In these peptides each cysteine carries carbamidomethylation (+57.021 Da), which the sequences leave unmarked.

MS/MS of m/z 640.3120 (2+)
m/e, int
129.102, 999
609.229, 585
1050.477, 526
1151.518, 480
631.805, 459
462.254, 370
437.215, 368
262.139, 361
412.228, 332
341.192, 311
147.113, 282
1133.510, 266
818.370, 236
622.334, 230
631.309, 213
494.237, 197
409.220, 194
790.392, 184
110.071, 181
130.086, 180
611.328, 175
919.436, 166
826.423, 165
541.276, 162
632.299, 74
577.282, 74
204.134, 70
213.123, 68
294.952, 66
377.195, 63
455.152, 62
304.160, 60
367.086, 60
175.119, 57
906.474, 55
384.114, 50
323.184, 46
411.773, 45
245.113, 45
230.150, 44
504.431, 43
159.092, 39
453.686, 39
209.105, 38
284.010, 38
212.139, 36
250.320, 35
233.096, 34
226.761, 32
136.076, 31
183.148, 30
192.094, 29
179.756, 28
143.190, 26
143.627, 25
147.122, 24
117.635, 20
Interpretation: KTMENVDSLDK - very high
Modified residues: none; Molecular formula: C52H90N14O21S; Calculated mass: 1278.6126 Da; Share of listed intensity explained: 55%; Bond coverage: 8 of 10; From protein: Paired amphipathic helix protein Sin3a (SIN3A, Q96ST3); Location: 1154-1164; Organism: Homo sapiens; Neutral mass: 1278.609 Da; Order taken from the database: N5-V6, S8-L9
What each peak is: [(129.102, "y1-H2O"), (1050.477, "y9"), (1151.518, "y10"), (631.805, "precursor-NH3++"), (462.254, "y4"), (262.139, "y2"), (147.113, "y1"), (1133.510, "b10"), (818.370, "b7"), (631.309, "precursor-H2O++"), (790.392, "y7"), (130.086, "y1-NH3"), (919.436, "y8"), (577.282, "y5"), (213.123, "b2-NH3"), (245.113, "y2-NH3"), (230.150, "b2"), (212.139, "b2-H2O"), (233.096, "int(TM)")]

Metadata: The sample analysed here came from Homo sapiens. Digestion protease: trypsin. Note that fragmentation was by HCD.